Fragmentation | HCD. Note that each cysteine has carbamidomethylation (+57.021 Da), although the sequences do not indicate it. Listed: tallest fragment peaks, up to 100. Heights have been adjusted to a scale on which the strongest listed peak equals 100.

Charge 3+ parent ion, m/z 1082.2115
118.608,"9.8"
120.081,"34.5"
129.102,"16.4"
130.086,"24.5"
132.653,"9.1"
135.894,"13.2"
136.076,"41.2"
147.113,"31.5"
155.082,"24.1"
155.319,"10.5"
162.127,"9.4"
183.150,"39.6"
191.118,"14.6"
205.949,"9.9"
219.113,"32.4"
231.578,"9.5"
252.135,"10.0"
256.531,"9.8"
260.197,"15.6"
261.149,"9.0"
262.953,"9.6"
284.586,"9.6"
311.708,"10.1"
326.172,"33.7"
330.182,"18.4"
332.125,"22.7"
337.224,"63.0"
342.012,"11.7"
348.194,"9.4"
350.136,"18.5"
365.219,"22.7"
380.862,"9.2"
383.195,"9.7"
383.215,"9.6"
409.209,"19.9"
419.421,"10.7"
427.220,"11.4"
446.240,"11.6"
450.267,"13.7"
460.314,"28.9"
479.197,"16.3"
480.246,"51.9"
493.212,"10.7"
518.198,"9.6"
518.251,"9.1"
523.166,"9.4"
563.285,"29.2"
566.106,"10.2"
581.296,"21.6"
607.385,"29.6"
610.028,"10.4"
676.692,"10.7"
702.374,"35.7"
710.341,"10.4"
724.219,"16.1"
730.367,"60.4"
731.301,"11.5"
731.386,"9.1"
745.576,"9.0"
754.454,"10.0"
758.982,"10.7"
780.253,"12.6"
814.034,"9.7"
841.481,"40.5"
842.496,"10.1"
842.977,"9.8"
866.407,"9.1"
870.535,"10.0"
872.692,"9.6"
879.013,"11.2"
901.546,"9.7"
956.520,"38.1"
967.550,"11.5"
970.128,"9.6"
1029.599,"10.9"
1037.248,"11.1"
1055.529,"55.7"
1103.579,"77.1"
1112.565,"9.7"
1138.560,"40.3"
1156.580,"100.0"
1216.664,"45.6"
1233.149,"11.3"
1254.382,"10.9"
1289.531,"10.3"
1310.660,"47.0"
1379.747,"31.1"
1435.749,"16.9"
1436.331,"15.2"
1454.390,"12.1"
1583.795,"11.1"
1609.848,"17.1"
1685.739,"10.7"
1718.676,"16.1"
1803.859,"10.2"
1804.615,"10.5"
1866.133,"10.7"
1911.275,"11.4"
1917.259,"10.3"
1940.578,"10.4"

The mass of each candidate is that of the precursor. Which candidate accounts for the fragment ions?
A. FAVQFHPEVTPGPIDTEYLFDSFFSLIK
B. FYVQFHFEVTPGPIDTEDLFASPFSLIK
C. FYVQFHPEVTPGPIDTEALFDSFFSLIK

A; FAVQFHPEVTPGPIDTEYLFDSFFSLIK.

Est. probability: 99%
Assignments:
* 120.081 = imm F
* 129.102 = y1-H2O
* 130.086 = y1-NH3
* 136.076 = imm Y
* 147.113 = y1
* 155.082 = int(PG)
* 191.118 = a2
* 219.113 = b2
* 252.135 = int(PGP)
* 260.197 = y2
* 326.172 = int(PEV)
* 330.182 = int(FSL-H2O)
* 332.125 = int(FDS-H2O)
* 348.194 = int(FSL)
* 350.136 = int(FDS)
* 365.219 = int(PGPI)
* 383.195 = int(GPID)
* 427.220 = int(PEVT)
* 446.240 = b4
* 460.314 = y4
* 480.246 = int(PGPID)
* 581.296 = int(PEVTPG)
* 607.385 = y5
* 702.374 = a6
* 730.367 = b6
* 754.454 = y6
* 841.481 = y7
* 956.520 = y8
* 1055.529 = b9
* 1103.579 = y9
* 1138.560 = b10-H2O
* 1156.580 = b10
* 1216.664 = y10
* 1310.660 = b12